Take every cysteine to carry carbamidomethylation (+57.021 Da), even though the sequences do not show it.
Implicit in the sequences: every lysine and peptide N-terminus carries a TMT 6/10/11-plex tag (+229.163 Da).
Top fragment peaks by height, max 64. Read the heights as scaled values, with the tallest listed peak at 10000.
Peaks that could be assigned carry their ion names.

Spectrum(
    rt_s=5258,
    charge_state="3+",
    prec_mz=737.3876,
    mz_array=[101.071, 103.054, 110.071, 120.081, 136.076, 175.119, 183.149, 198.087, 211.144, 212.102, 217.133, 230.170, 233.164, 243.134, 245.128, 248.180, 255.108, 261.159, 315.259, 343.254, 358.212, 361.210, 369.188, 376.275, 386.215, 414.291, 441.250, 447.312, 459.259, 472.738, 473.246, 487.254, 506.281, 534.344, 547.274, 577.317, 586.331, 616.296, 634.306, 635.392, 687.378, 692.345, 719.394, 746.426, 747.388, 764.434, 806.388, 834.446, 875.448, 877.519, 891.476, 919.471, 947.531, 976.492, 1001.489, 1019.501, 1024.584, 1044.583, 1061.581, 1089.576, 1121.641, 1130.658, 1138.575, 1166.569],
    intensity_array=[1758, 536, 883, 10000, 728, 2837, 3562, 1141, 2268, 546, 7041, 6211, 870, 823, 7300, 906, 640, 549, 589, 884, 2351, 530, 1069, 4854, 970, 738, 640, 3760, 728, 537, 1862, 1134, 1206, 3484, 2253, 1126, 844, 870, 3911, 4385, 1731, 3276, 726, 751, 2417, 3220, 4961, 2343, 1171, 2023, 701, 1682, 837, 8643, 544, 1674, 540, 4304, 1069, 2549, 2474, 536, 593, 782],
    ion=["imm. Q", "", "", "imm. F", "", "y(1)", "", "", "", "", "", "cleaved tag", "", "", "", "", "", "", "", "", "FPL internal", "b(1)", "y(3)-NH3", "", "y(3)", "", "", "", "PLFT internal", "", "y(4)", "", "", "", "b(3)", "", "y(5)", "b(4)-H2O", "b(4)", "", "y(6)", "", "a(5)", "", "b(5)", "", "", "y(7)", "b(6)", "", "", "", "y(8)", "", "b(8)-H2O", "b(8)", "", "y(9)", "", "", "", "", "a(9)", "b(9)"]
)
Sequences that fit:
1. MADSLQSGFPLFTLSPNR: very strong
Modifications: only the fixed ones
Elemental formula: C96[13C]4H157N24[15N]O29S
Theoretical neutral mass: 2209.1404 Da
Mass error: +0.2 ppm
Cleavages seen: 14 of 17
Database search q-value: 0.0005
Observed mass: 2209.141 Da

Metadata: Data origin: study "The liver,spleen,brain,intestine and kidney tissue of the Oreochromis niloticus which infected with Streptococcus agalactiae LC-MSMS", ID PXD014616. The sample material stems from Oreochromis niloticus niloticus. The protein sample was treated with trypsin for digestion. Tandem mass spectra were obtained on Q Exactive by means of HCD fragmentation.